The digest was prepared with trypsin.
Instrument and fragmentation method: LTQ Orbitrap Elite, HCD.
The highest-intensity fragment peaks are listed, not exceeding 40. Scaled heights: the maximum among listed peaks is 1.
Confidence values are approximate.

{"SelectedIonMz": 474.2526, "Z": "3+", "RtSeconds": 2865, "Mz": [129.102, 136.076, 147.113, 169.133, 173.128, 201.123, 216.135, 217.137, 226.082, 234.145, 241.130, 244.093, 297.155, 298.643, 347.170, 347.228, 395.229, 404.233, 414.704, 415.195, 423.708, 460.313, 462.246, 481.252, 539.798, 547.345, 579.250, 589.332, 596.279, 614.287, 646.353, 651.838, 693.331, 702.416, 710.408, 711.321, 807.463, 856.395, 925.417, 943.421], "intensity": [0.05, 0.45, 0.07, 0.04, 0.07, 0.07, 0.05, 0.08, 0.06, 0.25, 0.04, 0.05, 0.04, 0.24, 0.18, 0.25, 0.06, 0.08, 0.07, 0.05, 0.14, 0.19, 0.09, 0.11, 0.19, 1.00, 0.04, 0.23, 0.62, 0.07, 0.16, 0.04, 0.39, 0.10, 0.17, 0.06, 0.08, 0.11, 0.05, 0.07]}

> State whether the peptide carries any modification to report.
No, nothing to report.

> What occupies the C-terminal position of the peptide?
K, lysine.

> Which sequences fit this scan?
ENVRDPYSLLSK - secure

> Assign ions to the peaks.
129.102	y1-H2O
136.076	Y immonium
147.113	y1
173.128	int. SL-CO
201.123	int. SL
216.135	y2-H2O
226.082	b2-H2O
234.145	y2
241.130	b4-H2O++
244.093	b2
298.643	b5-H2O++
347.170	b6-H2O++
347.228	y3
395.229	y7-H2O++
404.233	y7++
460.313	y4
481.252	b4-H2O
539.798	y9++
547.345	y5
589.332	y10++
596.279	b5-H2O
614.287	b5
646.353	y11++
693.331	b6-H2O
710.408	y6
807.463	y7
856.395	b7-H2O
943.421	b8-H2O

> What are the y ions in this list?
y1, y2, y3, y4, y5, y6, y7, y9, y10 and y11.

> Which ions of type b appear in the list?
b2 and b5.

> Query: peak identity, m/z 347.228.
m/z 347.228, ion y3, the last 3 residues (LSK), charge 1+.